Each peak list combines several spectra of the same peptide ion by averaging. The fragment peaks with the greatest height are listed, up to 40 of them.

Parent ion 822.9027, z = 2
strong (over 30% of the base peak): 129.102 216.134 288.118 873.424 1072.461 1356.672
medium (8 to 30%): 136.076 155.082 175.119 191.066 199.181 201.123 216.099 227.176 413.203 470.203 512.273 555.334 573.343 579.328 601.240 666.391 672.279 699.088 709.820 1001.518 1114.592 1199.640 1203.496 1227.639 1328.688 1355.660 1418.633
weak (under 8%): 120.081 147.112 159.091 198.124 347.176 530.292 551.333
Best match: LLSKMPTMAAMC(+57.02)YK
Posterior probability: 99%
Modified residues: carbamidomethylation on C12; Elemental formula: C71H121N17O19S4; Calculated mass: 1643.7907 Da; Matched intensity: 44%; Bonds covered: 7 of 13; Protein match: Citrate synthase (gltA, P0ABH7); Residues: 165-178; Taxon: Escherichia coli; Stretches of unproven order: S3-K4, P6-A9, C12-Y13
Fragment annotation: 147.112 y1, 470.203 y3, 601.240 y4, 672.279 y5, 1072.461 y9, 1203.496 y10, 1418.633 y12, 709.820 y12(2+), 227.176 b2, 573.343 b5, 129.102 y1-H2O, 555.334 b5-H2O, 199.181 a2, 347.176 internal-SKM, 136.076 Y immonium

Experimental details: Source species: Escherichia coli. Fragmentation used: HCD.